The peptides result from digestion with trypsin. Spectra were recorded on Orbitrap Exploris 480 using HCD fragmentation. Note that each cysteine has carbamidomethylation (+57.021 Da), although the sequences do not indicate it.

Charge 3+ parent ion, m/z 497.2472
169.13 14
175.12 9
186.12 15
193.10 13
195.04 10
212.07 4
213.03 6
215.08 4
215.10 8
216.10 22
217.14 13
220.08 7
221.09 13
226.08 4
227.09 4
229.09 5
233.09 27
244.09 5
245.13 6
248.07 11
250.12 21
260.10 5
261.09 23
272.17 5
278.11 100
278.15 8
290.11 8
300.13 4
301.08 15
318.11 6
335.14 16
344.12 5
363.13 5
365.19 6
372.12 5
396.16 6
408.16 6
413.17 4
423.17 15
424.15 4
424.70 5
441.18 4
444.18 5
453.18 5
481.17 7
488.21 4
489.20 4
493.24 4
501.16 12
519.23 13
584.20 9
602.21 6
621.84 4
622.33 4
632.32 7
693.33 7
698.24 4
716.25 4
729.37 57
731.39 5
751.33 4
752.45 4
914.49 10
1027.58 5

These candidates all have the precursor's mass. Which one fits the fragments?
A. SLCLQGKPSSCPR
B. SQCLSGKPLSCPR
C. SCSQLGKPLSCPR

C
Ion types: b and y; matched: 3 for A, 8 for B and 10 for C.

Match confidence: very strong
Identified fragments: y1 (175.12) | y2 (272.17) | y4 (519.23) | y5 (632.32) | y6 (729.37) | y6++ (365.19) | y8 (914.49) | y9 (1027.58) | y11++ (621.84) | b2 (248.07) | y12-NH3++ (693.33) | a2 (220.08)